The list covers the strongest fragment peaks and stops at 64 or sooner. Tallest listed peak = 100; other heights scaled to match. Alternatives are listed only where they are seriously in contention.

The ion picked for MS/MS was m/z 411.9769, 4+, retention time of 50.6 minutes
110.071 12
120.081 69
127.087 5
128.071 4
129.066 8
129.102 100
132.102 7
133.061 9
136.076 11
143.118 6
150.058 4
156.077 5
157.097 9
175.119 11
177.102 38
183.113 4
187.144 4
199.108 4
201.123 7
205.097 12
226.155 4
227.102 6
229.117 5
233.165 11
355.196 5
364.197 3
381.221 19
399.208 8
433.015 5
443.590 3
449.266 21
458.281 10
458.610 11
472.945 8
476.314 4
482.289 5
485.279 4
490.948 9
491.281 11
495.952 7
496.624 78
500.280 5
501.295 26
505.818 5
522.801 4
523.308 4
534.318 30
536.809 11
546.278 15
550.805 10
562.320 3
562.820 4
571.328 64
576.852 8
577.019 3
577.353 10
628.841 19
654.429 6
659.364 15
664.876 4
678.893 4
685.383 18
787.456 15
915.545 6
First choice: AGFLDPEKKLFSHR (very high)
Mods: none
Formula: C76H117N21O20
Calculated monoisotopic mass: 1643.8784 Da
Mass error: +0.1 ppm
Source protein: RNA polymerase II subunit A C-terminal domain phosphatase (CTDP1, Q9Y5B0)
Species: Homo sapiens
Observed mass: 1643.878 Da
Peaks accounted for:
m/z 110.071: H immonium
m/z 120.081: F immonium
m/z 129.066: b2
m/z 175.119: y1
m/z 355.196: int PEK
m/z 381.221: y9 3+
m/z 399.208: y3
m/z 458.281: y7 2+
m/z 522.801: y8 2+
m/z 546.278: y4
m/z 562.320: y9-H2O 2+
m/z 562.820: y9-NH3 2+
m/z 571.328: y9 2+
m/z 628.841: y10 2+
m/z 659.364: y5
m/z 685.383: y11 2+
m/z 787.456: y6
m/z 915.545: y7

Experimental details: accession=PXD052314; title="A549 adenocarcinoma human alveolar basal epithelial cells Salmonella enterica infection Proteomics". Species listed for the study: Escherichia coli and Homo sapiens. Sample conditions: strain: A549; material: cells. The spectra come from peptides that were not subjected to protease digestion. Measured on Orbitrap Exploris 480 (HCD).